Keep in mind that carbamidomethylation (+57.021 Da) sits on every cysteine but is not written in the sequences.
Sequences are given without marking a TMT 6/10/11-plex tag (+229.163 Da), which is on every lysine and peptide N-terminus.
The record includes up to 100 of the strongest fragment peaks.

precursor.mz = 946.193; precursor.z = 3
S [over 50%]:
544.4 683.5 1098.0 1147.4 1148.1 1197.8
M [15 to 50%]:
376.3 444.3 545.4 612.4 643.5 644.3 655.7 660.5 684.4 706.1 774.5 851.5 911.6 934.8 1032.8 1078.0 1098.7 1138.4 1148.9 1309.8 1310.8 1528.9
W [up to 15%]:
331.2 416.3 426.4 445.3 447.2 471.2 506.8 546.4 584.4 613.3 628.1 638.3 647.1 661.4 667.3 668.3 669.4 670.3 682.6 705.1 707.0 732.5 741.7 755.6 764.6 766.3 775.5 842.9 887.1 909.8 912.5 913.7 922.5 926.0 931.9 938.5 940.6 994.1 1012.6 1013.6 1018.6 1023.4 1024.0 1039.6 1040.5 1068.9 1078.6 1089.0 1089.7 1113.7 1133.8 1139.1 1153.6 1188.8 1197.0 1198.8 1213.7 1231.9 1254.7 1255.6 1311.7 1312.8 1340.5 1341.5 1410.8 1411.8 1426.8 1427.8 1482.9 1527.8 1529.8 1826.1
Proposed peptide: TLPAAPASTNTTATPSLTHMVPAK (99%)
Elemental formula: C119[13C]8H212N30[15N]2O38S
Calculated monoisotopic mass: 2835.5570 Da
Intensity explained: 61%
Bonds covered: 18 of 23
Protein match: Phosphatase and actin regulator 4 (PHACTR4, Q8IZ21)
Location: 233-256
Species: Homo sapiens
Neutral mass: 2835.557 Da
Residues the ladder does not order: P3-A4, P6-A7, P15-L17, P22-A23
Peaks accounted for:
mz,ion
544.4,y3
1147.4,b21 2+
683.5,b5
1098.0,b20 2+
1309.8,y10
655.7,y10 2+
1310.8,y10 M+1
643.5,y4
545.4,y3 M+1
444.3,b2
684.4,b5 M+1
774.5,y5
1078.0,y19 2+
706.1,y11 2+
644.3,y4 M+1
911.6,y6
612.4,b4
851.5,b7
376.3,y1
912.5,y6 M+1
1254.7,b11
1527.8,b14
1410.8,y11
1012.6,y7
775.5,y5 M+1
669.4,b12-H2O 2+
764.6,b14 2+
331.2,b1
613.3,b4 M+1
705.1,b13-H2O 2+
1411.8,y11 M+1
1039.6,b9
445.3,b2 M+1
755.6,b14-H2O 2+
741.7,y12 2+
938.5,b8
1255.6,b11 M+1
732.5,y12-H2O 2+
1426.8,b13
1153.6,b10
416.3,a2
1040.5,b9 M+1
506.8,y7 2+
584.4,a4

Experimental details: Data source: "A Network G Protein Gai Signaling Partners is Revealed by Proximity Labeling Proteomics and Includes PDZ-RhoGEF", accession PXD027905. Taxon: Homo sapiens. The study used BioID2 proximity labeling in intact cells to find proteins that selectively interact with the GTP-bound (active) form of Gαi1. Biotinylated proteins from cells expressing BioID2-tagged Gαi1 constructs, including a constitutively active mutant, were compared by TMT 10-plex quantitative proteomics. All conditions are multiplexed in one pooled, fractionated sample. Proteins were cut into peptides with trypsin. Tandem mass spectra were obtained on Orbitrap Fusion by means of CID fragmentation. The fragment scans are low resolution (about ±0.5 m/z).